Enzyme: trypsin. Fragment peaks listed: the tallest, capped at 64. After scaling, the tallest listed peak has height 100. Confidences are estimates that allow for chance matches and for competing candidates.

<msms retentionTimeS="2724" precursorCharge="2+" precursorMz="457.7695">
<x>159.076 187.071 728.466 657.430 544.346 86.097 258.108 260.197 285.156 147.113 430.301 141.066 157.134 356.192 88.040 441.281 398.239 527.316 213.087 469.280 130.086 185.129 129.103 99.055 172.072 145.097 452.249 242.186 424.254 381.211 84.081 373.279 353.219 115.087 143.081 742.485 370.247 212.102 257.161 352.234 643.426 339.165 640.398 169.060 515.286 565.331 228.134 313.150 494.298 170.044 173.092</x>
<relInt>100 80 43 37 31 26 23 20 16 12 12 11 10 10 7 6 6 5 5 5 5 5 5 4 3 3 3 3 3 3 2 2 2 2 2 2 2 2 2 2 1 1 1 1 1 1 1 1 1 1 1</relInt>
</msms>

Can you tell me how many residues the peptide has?
9 amino acid residues.

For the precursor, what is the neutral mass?
Computed: 913.524 Da. Method: (m/z − 1.00728) × 2.

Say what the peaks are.
Imm-K-NH3 at 84.081, Imm-L/I at 86.097, a(1) at 88.040, internal AA-CO at 115.087, y(1)-H2O at 129.103, y(1)-NH3 at 130.086, internal AA at 143.081, y(1) at 147.113, internal AL-CO at 157.134, a(2) at 159.076, b(2)-H2O at 169.060, internal NG at 172.072, internal AL at 185.129, b(2) at 187.071, internal LN at 228.134, y(2)-H2O at 242.186, b(3) at 258.108, y(2) at 260.197, internal LNG at 285.156, internal ALNG at 356.192, y(3) at 373.279, internal LNGI at 398.239, y(4) at 430.301, y(5)-NH3 at 527.316, y(5) at 544.346, y(6)-NH3 at 640.398, y(6) at 657.430, y(7) at 728.466

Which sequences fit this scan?
DAALNGILK
Certainty: 99%

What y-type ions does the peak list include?
y1, y2, y3, y4, y5, y6 and y7.

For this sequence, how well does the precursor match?
Compared with the calculated m/z (457.7689), the error amounts to +1.3 ppm.

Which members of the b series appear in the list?
b2 and b3.